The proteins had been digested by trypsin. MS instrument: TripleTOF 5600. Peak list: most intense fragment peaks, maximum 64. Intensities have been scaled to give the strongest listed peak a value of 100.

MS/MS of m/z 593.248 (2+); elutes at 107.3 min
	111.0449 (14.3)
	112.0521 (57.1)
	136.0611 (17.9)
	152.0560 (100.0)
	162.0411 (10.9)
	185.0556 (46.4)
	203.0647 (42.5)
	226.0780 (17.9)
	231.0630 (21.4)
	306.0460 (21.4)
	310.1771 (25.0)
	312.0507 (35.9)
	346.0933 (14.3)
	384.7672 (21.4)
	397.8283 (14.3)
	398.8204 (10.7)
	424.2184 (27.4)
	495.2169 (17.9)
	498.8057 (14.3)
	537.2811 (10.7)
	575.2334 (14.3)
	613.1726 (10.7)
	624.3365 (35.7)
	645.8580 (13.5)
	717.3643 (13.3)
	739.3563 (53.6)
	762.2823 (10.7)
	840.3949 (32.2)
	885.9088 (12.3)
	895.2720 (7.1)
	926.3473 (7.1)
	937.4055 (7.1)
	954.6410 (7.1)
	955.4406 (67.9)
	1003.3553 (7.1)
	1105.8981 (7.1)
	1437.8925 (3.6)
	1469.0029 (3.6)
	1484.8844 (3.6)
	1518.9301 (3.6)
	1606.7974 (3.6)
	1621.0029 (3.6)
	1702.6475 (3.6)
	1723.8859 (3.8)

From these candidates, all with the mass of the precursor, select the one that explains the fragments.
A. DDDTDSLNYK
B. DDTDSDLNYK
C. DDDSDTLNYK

Answer: A (DDDTDSLNYK). How many b and y ions does each candidate match? 9 for A, 6 for B and 7 for C.

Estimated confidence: 0.99
Annotated peaks:
| m/z | ion |
|---|---|
| 203.0647 | a2 |
| 231.0630 | b2 |
| 310.1771 | y2 |
| 346.0933 | b3 |
| 424.2184 | y3 |
| 624.3365 | y5 |
| 739.3563 | y6 |
| 762.2823 | b7 |
| 840.3949 | y7 |
| 955.4406 | y8 |